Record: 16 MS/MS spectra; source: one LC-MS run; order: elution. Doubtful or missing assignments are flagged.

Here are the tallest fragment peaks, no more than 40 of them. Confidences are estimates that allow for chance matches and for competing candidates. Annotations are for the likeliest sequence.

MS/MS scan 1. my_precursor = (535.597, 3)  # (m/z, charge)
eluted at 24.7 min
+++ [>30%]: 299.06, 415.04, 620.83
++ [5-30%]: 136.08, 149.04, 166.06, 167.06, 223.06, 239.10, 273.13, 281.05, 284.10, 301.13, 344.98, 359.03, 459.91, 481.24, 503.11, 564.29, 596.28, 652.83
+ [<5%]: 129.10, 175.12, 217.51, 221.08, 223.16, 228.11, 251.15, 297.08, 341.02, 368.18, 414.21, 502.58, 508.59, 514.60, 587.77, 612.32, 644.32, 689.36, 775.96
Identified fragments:
y1: 175.12
y9 2+: 596.28
y10 2+: 652.83
y11 3+: 481.24
b2: 301.13
b3: 414.21
y9-CH4SO 2+: 564.29
y9-NH3 2+: 587.77
y10-CH4SO 2+: 620.83
y10-NH3 2+: 644.32
a2: 273.13
imm. Y: 136.08
Suggested sequence: YHLGM[Oxidation]YHERINR - 0.90

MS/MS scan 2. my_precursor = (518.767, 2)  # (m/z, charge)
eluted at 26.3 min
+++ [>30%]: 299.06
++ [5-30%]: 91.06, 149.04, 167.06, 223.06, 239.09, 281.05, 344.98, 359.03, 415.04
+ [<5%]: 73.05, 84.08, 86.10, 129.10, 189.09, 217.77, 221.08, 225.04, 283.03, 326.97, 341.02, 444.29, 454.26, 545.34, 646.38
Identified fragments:
y4: 444.29
y5: 545.34
y6: 646.38
a2: 189.09
imm. L/I: 86.10
Suggested sequence: ESSSTTGLVR - 0.90

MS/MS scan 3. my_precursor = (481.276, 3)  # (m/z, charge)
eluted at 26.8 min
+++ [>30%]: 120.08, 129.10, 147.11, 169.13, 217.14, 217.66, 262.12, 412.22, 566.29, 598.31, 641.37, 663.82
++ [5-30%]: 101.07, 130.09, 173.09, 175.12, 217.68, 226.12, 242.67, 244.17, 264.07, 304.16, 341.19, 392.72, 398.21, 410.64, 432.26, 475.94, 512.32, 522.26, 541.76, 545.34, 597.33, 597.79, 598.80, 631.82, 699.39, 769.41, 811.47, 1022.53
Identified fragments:
y1: 175.12
y2: 304.16
y3: 432.26
y4: 545.34
b4: 512.32
b5: 641.37
y6-NH3 2+: 392.72
imm. Q: 101.07
Suggested sequence: LREIEQQIKER - 0.90

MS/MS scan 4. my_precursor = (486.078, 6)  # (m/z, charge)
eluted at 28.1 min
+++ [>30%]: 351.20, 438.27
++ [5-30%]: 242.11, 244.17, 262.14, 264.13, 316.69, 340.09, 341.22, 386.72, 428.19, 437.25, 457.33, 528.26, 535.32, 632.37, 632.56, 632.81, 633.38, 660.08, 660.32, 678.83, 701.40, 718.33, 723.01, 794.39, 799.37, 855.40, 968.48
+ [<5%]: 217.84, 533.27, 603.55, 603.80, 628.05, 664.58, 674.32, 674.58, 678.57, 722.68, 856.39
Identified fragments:
y2: 262.14
y6: 718.33
y7: 855.40
y8: 968.48
Suggested sequence: LSGQDVERGTFSHRHHVLHDQNVDK - 0.60

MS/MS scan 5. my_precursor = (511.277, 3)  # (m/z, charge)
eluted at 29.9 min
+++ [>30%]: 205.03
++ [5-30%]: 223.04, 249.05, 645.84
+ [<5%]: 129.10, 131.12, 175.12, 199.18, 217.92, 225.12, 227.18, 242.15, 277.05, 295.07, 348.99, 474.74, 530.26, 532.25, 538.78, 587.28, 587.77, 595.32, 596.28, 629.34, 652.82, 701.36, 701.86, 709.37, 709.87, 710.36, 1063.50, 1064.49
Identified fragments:
y1: 175.12
y8 2+: 474.74
y9 2+: 538.78
y10 2+: 595.32
y11 2+: 645.84
y12 2+: 709.87
b2: 242.15
y9-NH3 2+: 530.26
y12-NH3 2+: 701.36
b2-NH3: 225.12
y12-NH3 2+ iso1: 701.86
Suggested sequence: LQTLQSENSSLRR - 0.90

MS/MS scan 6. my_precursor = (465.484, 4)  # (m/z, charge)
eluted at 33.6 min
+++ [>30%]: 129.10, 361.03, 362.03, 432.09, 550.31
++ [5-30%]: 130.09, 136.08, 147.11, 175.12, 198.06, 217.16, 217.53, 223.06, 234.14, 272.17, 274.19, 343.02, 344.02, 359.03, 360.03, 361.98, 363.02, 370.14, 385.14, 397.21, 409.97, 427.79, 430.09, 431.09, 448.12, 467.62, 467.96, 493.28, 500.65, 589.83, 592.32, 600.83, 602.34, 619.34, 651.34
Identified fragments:
y1: 147.11
y2: 234.14
y3: 397.21
b8 2+: 493.28
b9 2+: 550.31
y1-H2O: 129.10
y1-NH3: 130.09
imm. Y: 136.08
Suggested sequence: FLRSIRPDNM[Oxidation]SEYSK - 0.90

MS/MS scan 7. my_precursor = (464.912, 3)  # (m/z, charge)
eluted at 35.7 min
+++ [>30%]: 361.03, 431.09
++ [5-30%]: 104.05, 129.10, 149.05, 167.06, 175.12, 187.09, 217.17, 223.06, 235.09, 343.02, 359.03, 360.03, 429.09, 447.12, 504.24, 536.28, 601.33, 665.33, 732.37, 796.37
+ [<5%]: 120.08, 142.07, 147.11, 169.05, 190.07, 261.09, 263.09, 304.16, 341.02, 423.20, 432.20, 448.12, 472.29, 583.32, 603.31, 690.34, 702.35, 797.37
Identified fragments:
y1: 175.12
y2: 304.16
y4: 504.24
y5: 603.31
y6: 690.34
b10-H2O 2+: 536.28
imm. F: 120.08
Suggested sequence: FARSLQSVAEER - 0.90

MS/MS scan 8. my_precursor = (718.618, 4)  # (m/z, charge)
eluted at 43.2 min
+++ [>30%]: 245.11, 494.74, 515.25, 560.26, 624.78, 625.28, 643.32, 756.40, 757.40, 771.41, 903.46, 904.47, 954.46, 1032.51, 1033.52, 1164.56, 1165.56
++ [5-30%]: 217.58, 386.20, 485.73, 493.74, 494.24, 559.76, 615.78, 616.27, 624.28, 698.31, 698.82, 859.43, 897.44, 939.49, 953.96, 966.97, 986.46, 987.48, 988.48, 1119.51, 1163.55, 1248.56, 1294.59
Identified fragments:
y8: 771.41
y8 2+: 386.20
y10: 939.49
b20 2+: 966.97
y5-NH3: 515.25
Suggested sequence: GRSLGSLTSLHPNPGEGSGQPAPAAGTQAR - 0.60

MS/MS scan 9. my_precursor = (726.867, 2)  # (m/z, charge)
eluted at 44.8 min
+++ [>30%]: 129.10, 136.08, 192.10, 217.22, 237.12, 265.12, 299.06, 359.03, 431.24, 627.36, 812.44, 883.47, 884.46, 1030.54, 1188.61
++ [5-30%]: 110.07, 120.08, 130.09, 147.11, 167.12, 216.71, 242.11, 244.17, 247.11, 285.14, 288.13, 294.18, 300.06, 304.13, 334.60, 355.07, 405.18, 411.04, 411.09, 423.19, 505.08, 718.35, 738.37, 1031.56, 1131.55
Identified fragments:
y1: 147.11
y2: 294.18
y3: 431.24
y5: 627.36
y7: 812.44
y8: 883.47
y9: 1030.54
y11: 1188.61
b2: 265.12
b4: 423.19
y1-H2O: 129.10
y1-NH3: 130.09
b2-H2O: 247.11
b3-H2O: 304.13
b4-H2O: 405.18
a2: 237.12
precursor-NH3 2+: 718.35
internal HF: 285.14
imm. H: 110.07
imm. F: 120.08
imm. Y: 136.08
Suggested sequence: YTGTFAGQPVHFK - 0.99

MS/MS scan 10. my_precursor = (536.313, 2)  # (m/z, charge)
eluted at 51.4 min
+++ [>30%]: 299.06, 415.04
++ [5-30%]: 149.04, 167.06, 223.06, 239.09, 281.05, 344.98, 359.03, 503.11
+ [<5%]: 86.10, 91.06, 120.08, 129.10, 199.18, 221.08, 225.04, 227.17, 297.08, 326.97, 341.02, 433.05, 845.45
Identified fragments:
y7: 845.45
b2: 227.17
y1-H2O: 129.10
a2: 199.18
imm. L/I: 86.10
imm. F: 120.08
Suggested sequence: ILFSIVHDK - 0.60

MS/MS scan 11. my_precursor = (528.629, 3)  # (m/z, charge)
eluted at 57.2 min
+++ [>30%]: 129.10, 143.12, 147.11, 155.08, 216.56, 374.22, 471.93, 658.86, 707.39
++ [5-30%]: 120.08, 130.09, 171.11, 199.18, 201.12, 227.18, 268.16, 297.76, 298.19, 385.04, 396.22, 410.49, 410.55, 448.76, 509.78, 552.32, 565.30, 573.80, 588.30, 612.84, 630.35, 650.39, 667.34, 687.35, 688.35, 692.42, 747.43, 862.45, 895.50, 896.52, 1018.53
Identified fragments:
y1: 147.11
y6: 747.43
y6 2+: 374.22
y7: 862.45
y9 2+: 509.78
y10 2+: 573.80
y11 2+: 630.35
y12 2+: 658.86
y13 2+: 707.39
y13 3+: 471.93
b2: 171.11
b3: 268.16
y1-H2O: 129.10
y1-NH3: 130.09
y10-NH3 2+: 565.30
a2: 143.12
internal PG: 155.08
Suggested sequence: GIPGLQGVDTRELTK - 0.99

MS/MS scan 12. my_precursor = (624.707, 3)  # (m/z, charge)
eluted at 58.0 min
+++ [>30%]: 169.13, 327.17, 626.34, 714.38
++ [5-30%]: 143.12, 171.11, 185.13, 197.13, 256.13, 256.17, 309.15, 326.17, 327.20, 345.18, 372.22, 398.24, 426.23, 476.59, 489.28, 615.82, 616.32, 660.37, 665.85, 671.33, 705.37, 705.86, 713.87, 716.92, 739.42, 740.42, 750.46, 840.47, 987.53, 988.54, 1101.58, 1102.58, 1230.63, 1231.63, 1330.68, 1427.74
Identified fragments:
y4: 372.22
y7: 750.46
y13 2+: 660.37
y14 2+: 716.92
b2: 185.13
b3: 256.17
b4: 327.20
Suggested sequence: LAAAILGGVDQIHIKPGAK - 0.90
Probable second peptide in the scan: VASSVPVENFTIHGGLSR, charge 3, m/z 624.00; its peaks: b2 171.11, b4 345.18, y5 489.28, y6 626.34, y7 739.42, y8 840.47, y9 987.53, y10 1101.58, y11 1230.63

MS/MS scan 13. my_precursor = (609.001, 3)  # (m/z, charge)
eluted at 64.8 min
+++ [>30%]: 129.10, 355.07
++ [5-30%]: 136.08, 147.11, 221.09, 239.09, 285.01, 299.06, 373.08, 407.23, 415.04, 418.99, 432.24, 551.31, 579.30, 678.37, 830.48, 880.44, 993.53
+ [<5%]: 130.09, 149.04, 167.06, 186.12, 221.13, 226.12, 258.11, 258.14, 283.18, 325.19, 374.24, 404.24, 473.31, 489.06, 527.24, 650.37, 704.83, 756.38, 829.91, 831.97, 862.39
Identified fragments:
y1: 147.11
y3: 407.23
y7: 830.48
y8: 993.53
y1-H2O: 129.10
y1-NH3: 130.09
imm. Y: 136.08
Suggested sequence: YGEALGIKYPVQVPYK - 0.90

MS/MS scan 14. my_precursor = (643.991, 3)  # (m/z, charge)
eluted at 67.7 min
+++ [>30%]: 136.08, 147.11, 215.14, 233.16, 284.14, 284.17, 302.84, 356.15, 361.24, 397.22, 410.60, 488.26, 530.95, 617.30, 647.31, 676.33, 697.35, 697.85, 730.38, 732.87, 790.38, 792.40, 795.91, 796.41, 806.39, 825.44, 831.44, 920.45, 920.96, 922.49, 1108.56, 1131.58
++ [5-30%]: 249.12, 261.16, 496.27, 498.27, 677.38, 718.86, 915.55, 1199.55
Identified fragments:
y1: 147.11
y2: 284.17
y4: 488.26
y5: 617.30
y6: 730.38
y7: 831.44
y13 2+: 795.91
internal PEE: 356.15
imm. Y: 136.08
y13 2+ iso1: 796.41
Suggested sequence: [Gln->pyro-Glu]-QEVPEEKYLTLEGFHK - 0.90

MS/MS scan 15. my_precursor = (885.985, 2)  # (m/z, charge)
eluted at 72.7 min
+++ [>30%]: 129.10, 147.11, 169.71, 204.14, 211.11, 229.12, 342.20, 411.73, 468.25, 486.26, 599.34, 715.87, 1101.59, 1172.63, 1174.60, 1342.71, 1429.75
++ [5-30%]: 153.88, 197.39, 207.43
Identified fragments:
y1: 147.11
y10: 1101.59
y11: 1172.63
y14: 1429.75
b2: 229.12
b3: 342.20
b5: 486.26
b6: 599.34
y1-H2O: 129.10
b2-H2O: 211.11
b5-H2O: 468.25
Suggested sequence: [Acetyl]-SVLSGLASEPRTPLSSK - 0.90

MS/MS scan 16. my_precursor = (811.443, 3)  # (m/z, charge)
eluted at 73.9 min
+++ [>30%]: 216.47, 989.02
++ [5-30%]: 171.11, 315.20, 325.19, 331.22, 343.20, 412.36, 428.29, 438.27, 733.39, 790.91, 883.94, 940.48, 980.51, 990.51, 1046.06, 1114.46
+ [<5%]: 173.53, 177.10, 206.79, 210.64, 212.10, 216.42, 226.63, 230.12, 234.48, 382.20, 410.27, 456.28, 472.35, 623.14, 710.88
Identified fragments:
y2: 331.22
y13 2+: 733.39
y14 2+: 790.91
y16 2+: 883.94
y17 2+: 940.48
y18 2+: 989.02
b2: 171.11
b4: 343.20
b5: 456.28
y18-NH3 2+: 980.51
b4-H2O: 325.19
b5-H2O: 438.27
a4: 315.20
a5: 428.29
internal QGPV: 382.20
Suggested sequence: LGATIPLSVDEGPELQGPVIDRR - 0.90

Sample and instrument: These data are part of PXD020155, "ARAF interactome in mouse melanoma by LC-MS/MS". The origin of the sample is Mus musculus. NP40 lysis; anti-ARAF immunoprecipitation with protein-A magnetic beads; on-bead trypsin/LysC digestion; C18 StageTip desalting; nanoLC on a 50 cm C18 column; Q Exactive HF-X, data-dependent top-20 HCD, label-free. The sample: strain: NRAS-mutated mouse melanoma cells; material: cultured melanoma cells; medium: HAM F-12 with 10% fetal bovine serum; extract: anti-ARAF immunoprecipitation, on-bead tryptic digest. Protease for the digest: trypsin. The spectra come from Q Exactive HF-X, and fragmentation was by HCD.